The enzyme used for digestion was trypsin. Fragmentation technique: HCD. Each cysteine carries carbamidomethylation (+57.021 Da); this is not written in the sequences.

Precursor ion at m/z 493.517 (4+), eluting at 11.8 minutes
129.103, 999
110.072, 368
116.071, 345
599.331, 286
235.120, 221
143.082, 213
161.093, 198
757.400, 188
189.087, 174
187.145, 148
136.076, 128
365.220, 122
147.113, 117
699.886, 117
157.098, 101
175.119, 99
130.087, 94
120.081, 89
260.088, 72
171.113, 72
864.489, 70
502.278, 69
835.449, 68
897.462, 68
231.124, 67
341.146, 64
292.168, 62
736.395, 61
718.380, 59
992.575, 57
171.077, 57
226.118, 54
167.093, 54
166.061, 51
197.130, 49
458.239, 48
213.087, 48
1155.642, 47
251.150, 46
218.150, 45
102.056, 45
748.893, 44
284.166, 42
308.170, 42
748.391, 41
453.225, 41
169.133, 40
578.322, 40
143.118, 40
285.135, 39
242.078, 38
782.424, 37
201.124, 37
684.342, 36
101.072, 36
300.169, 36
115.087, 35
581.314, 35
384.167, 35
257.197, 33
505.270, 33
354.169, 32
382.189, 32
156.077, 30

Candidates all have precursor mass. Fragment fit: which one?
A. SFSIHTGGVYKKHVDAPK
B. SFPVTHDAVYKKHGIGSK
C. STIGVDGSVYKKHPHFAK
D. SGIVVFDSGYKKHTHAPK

Option C.

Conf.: 0.99
Explained peaks: y1-H2O 129.103, imm. H 110.072, y5 599.331, internal HP 235.120, a2 161.093, y13²⁺ 757.400, b2 189.087, imm. Y 136.076, y3 365.220, y1 147.113, y12²⁺ 699.886, internal GV 157.098, y1-NH3 130.087, imm. F 120.081, internal DGS 260.088, internal IG 171.113, y7 864.489, y4 502.278, y15²⁺ 835.449, internal YK 292.168, y6 736.395, y8 992.575, b2-H2O 171.077, y9 1155.642, y2 218.150, y13-NH3²⁺ 748.893, y13-H2O²⁺ 748.391, internal PHFA 453.225, y9²⁺ 578.322, internal IG-CO 143.118, internal HF 285.135, internal DGS-H2O 242.078, y2-NH3 201.124, y5²⁺ 300.169, internal KK 257.197, y13³⁺ 505.270, internal PHF 382.189